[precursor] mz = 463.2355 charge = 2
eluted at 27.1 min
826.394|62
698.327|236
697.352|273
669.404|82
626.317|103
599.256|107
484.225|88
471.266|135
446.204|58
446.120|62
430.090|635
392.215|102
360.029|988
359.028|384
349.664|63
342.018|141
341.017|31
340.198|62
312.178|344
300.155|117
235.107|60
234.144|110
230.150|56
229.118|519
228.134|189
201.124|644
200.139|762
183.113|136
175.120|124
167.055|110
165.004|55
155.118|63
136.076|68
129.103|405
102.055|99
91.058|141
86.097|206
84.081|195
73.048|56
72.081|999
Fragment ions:
234.14,y2+
392.22,y4+
626.32,y6+
697.35,y7+
826.39,y8+
229.12,b2+
300.16,b3+
201.12,a2+
72.08,imm. V
84.08,imm. K-NH3
102.06,imm. E
136.08,imm. Y
Peptide matches:
  VEAYAGTKS: high
Elemental formula: C40H64N10O15; Theoretical neutral mass: 924.4553 Da; Precursor error: +1.3 ppm; Bonds covered: 5 of 8; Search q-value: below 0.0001; Protein: Integration host factor subunit alpha (ihfA, Q51472); Position in protein: 92-100; Precursor neutral mass: 924.456 Da; Residues whose order the peaks leave open: Y4-A5, G6-T7, K8-S9

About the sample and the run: The sample was prepared from Pseudomonas aeruginosa PAO1. Recorded for this sample: strain: PAO1; material: cell lysate; medium: iron-starvation medium. The digestion used trypsin. Instrument: Q Exactive.